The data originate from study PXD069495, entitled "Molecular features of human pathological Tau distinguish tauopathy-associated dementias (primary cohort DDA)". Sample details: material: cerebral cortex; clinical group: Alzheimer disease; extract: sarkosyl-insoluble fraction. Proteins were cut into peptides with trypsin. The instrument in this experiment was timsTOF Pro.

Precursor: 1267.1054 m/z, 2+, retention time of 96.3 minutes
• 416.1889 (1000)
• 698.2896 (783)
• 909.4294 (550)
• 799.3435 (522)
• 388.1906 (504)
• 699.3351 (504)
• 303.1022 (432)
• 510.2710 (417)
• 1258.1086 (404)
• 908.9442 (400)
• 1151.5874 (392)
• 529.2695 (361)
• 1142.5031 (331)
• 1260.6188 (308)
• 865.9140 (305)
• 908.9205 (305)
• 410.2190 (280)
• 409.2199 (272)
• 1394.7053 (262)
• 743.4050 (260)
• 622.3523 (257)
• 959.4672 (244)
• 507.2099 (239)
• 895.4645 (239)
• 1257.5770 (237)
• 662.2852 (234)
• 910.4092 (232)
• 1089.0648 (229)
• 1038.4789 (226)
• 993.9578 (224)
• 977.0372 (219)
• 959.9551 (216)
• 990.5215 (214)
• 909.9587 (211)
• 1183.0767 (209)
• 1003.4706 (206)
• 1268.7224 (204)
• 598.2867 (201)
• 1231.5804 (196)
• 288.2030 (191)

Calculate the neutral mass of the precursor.
2532.196 Da, where the mass equals 2 times (m/z − 1.00728).

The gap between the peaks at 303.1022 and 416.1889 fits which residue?
The gap comes to 113.0867. The residue that fits is leucine or isoleucine (L/I), residue mass 113.0841.

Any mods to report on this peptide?
Yes. Modification list: acetylation on the N-terminus and propionamide on C17.

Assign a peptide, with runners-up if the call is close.
[Acetyl]-MELLSTPHSIEINNITC[Propionamide]DSFR, 99%

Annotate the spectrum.
  303.10 b2
  388.19 a3
  409.22 y3
  416.19 b3
  507.21 y4-NH3
  529.27 b4
  598.29 b5-H2O
  698.29 y5
  699.34 b6-H2O
  799.34 y6
  908.94 y15 2+
  909.96 b16-NH3 2+
  959.47 y16 2+
  993.96 y17-H2O 2+
  1038.48 b9
  1151.59 b10
  1258.11 precursor-H2O 2+

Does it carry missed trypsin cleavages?
No, none.

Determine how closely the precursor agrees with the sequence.
The computed m/z is 1267.1067; the error is therefore -1.0 ppm.

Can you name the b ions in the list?
b2, b3, b4, b9 and b10.

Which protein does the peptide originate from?
Phytanoyl-CoA hydroxylase-interacting protein (PHYHIP, Q92561), residues 1 to 21.